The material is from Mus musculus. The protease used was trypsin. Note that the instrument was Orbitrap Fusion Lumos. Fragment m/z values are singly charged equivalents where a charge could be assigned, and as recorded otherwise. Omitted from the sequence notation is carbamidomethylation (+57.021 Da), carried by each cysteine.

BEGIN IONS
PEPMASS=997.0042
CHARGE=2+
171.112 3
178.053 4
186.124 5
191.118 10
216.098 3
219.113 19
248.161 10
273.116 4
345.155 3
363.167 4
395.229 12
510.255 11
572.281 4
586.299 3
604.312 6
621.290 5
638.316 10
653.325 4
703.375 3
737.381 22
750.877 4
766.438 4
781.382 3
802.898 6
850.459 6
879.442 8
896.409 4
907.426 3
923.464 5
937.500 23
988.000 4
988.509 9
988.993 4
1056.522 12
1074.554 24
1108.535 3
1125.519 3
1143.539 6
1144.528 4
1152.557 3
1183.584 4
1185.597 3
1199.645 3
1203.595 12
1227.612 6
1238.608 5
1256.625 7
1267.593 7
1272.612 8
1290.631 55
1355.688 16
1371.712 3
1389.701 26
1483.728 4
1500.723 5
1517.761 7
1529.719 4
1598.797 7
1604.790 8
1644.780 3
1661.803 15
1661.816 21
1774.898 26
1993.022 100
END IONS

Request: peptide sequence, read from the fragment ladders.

Precursor m/z 997.0042 at 2+ works out to 1991.994 Da neutral mass.

y series, C-terminal end first, starting from the mass of water plus a proton (19.018):
y2 248.161: +229.143 = a gap, perhaps K + T
y3 395.229: +147.068 = F
y4 510.255: +115.026 = D
y5 638.316: +128.061 = Q
y6 737.381: +99.065 = V
y7 850.459: +113.078 = L/I
y8 937.500: +87.041 = S
y9 1074.554: +137.054 = H
y10 1203.595: +129.041 = E
y11 1290.631: +87.036 = S
y12 1389.701: +99.070 = V
y13 1517.761: +128.060 = Q
y14 1604.790: +87.029 = S
y15 1661.816: +57.026 = G
y16 1774.898: +113.082 = L/I
What remains between the final y ion and the whole peptide (MH+)? 218.10 = a gap, perhaps A + F

In the b series, reading runs from the N-terminus and begins at a proton (1.007):
b2 219.113: +218.106 = a gap, perhaps A + F
b? 604.312: +385.199 = a gap (residues unknown)
b? 703.375: +99.063 = V
b? 1056.522: +353.147 = a gap (residues unknown)
b? 1143.539: +87.017 = S
b? 1256.625: +113.086 = L/I
b? 1355.688: +99.063 = V
b? 1483.728: +128.040 = Q

These steps get as far as [gap 218.106]LGSQVSEHSLVQDF[gap 229.143], leaving the gaps open. Any L could be I.

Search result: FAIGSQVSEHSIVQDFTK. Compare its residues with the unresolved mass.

FA weighs 218.106, for the gap of 218.106.
TK weighs 229.143, for the gap of 229.143.
Total: 1991.995 Da calculated, 1991.994 Da from the precursor.

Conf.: 99%
Annotation: {"int. IG": 171.112, "a2": 191.118, "int. SQ": 216.098, "b2": 219.113, "y2": 248.161, "int. GSQ": 273.116, "y3": 395.229, "y4": 510.255, "b11(2+)": 572.281, "b6-18": 586.299, "b6": 604.312, "y5-17": 621.290, "y5": 638.316, "b7": 703.375, "y6": 737.381, "y13-17(2+)": 750.877, "y14(2+)": 802.898, "y7": 850.459, "y16-17(2+)": 879.442, "y17(2+)": 923.464, "y8": 937.500, "precursor-18(2+)": 988.000, "precursor-17(2+)": 988.509, "b10": 1056.522, "y9": 1074.554, "b11-18": 1125.519, "b11": 1143.539, "y10-18": 1185.597, "y10": 1203.595, "b12-18": 1238.608, "b12": 1256.625, "y11-18": 1272.612, "y11": 1290.631, "b13": 1355.688, "y12-18": 1371.712, "y12": 1389.701, "b14": 1483.728, "y13-17": 1500.723, "y13": 1517.761, "b15": 1598.797, "y14": 1604.790, "y15-17": 1644.780, "y15": 1661.816, "y16": 1774.898}